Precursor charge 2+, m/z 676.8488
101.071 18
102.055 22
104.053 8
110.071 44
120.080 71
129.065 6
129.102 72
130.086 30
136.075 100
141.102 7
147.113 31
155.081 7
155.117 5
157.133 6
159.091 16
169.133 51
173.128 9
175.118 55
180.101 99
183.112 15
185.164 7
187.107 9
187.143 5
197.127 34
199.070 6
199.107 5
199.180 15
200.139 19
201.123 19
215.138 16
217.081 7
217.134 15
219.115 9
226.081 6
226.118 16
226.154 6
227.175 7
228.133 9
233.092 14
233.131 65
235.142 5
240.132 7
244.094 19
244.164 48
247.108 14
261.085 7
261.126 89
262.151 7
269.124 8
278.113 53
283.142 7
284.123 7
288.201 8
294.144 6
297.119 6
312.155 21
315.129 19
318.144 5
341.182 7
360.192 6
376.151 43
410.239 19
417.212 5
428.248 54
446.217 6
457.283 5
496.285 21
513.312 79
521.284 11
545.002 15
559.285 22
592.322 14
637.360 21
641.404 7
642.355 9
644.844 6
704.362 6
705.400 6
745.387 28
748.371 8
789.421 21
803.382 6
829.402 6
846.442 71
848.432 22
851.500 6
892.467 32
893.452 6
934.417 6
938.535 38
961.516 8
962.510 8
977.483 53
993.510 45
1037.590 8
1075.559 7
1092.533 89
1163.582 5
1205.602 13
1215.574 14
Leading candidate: IM(ox)VTFSVMPSPK
How sure: 99%
Molecular formula: C61H101N13O17S2 | Calculated mass: 1351.6880 Da | Precursor error: -3.6 ppm | Bond coverage: 8 of 11 | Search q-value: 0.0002 | Organism: Mytilus edulis
Fragment matches:
- 104.053: M immonium
- 120.080: F immonium
- 129.102: y(1)-H2O
- 130.086: y(1)-NH3
- 147.113: y(1)
- 197.127: b(2)-CH4SO
- 226.154: y(2)-H2O
- 233.131: a(2)
- 244.164: y(2)
- 261.126: b(2)
- 318.144: int SVM
- 360.192: b(3)
- 410.239: y(4)-H2O
- 428.248: y(4)
- 559.285: y(5)
- 745.387: y(7)
- 892.467: y(8)
- 993.510: y(9)
- 1075.559: y(10)-NH3

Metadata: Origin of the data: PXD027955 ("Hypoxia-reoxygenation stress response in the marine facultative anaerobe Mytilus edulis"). The sample derives from Mytilus edulis. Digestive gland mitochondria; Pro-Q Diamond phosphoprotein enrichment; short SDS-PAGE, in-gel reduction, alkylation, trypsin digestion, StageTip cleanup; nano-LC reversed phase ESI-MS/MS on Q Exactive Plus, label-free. Experimental condition: material: digestive gland mitochondria; extract: phosphoprotein enrichment; treatment: hypoxia-reoxygenation (10 min anoxia, 15 min reoxygenation). Proteins were digested with trypsin.